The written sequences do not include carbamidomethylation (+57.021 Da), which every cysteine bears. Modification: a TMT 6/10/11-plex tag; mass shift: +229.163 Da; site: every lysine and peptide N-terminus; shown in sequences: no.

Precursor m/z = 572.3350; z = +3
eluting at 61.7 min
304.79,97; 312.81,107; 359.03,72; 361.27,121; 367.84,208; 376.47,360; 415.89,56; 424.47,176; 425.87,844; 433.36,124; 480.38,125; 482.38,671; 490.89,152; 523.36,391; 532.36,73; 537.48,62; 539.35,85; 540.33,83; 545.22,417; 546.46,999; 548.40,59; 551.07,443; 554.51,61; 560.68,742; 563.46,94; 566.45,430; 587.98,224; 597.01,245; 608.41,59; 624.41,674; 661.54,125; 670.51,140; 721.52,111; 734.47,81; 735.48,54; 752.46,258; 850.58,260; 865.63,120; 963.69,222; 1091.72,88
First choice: IHQLELQTM(+15.99)K 0.99
Modified residues: oxidation on M9
Formula: C70[13C]8H133N17[15N]2O21S
Calculated monoisotopic mass: 1713.9853 Da
Explained intensity: 74%
Backbone bonds with an ion: 8 of 9
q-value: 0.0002
From protein: A-kinase anchor protein 9 (AKAP9, Q99996)
Position in protein: 1164-1173
Neutral mass: 1713.983 Da
Order not fixed by the main ion series: I1-H2
Peak labels:
304.79,97 "b3 2+"; 312.81,107 "y3 2+"; 359.03,72 "?"; 361.27,121 "b4 2+"; 367.84,208 "?"; 376.47,360 "y1"; 415.89,56 "?"; 424.47,176 "y5-H2O 2+"; 425.87,844 "b5 2+"; 433.36,124 "y5 2+"; 480.38,125 "b2"; 482.38,671 "b6 2+"; 490.89,152 "?"; 523.36,391 "y2"; 532.36,73 "?"; 537.48,62 "b7-H2O 2+"; 539.35,85 "?"; 540.33,83 "?"; 545.22,417 "?"; 546.46,999 "b7 2+"; 548.40,59 "?"; 551.07,443 "?"; 554.51,61 "y7 2+"; 560.68,742 "?"; 563.46,94 "?"; 566.45,430 "precursor-H2O 3+"; 587.98,224 "b8-H2O 2+"; 597.01,245 "b8 2+"; 608.41,59 "b3"; 624.41,674 "y3"; 661.54,125 "b9-H2O 2+"; 670.51,140 "b9 2+"; 721.52,111 "b4"; 734.47,81 "y4-H2O"; 735.48,54 "?"; 752.46,258 "y4"; 850.58,260 "b5"; 865.63,120 "y5"; 963.69,222 "b6"; 1091.72,88 "b7"

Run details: This one is from Homo sapiens. The sample: run type: fraction series; strain: Jurkat; material: cells; health: T-cell acute lymphoblastic leukemia cell line; time: 4 hours; tmt channels: vehicle (DMSO) x3, ALV1 1 µM, ALV2 1 µM; fraction: 16. Proteins were cut into peptides with trypsin. Spectra were acquired by CID fragmentation; the instrument was Orbitrap Fusion Lumos. Fragments were measured at unit resolution, so match them within 0.5 m/z.